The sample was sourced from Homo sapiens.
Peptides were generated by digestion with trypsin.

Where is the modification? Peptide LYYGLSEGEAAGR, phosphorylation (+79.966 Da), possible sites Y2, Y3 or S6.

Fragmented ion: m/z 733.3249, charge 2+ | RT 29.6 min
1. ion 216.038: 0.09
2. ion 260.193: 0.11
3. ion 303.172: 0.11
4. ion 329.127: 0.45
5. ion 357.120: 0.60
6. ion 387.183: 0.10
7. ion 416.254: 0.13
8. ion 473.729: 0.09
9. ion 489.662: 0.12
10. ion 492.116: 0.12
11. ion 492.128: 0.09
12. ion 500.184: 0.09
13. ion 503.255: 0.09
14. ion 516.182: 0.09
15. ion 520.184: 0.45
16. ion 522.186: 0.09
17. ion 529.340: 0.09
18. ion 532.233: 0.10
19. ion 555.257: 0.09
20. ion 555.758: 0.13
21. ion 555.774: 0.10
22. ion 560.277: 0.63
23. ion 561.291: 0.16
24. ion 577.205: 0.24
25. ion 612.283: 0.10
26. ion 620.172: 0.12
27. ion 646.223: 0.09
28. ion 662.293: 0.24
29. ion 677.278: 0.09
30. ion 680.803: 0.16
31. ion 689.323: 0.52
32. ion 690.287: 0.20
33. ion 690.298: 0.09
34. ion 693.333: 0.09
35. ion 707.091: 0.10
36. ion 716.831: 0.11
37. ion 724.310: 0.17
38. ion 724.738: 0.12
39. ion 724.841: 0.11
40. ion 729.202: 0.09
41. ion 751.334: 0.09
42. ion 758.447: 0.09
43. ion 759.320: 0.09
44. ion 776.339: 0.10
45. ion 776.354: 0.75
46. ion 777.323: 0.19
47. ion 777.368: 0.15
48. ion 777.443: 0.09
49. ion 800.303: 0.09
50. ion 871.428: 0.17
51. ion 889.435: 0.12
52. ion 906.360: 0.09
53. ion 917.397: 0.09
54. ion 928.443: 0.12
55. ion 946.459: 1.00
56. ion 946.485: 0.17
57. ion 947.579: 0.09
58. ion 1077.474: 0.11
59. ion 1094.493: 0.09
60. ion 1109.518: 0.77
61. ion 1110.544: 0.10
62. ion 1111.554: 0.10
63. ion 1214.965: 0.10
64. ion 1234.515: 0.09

Modification site Y2, peptide LY[Phospho]YGLSEGEAAGR. The fragment evidence, b2 at 357.120, y11(2+) at 555.257 and y11 at 1109.518, agrees with Y2 but not with Y3. y8 at 776.354, y10 at 946.459 and y11 at 1109.518: consistent with Y2, not with S6.

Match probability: 0.99
Fragment annotation: y3 at 303.172, y5 at 503.255, y6 at 560.277, y7 at 689.323, y8 at 776.354, y9 at 889.435, y10 at 946.459, y10(2+) at 473.729, y11 at 1109.518, y11(2+) at 555.257, b2 at 357.120, b3 at 520.184, b4 at 577.205, b5 at 690.287, b6 at 777.323, b7 at 906.360, b11 at 1234.515, y9-H2O at 871.428, y10-H2O at 928.443, b6-H2O at 759.320, a2 at 329.127, a5 at 662.293, precursor-H2O(2+) at 724.310, int GLSE at 387.183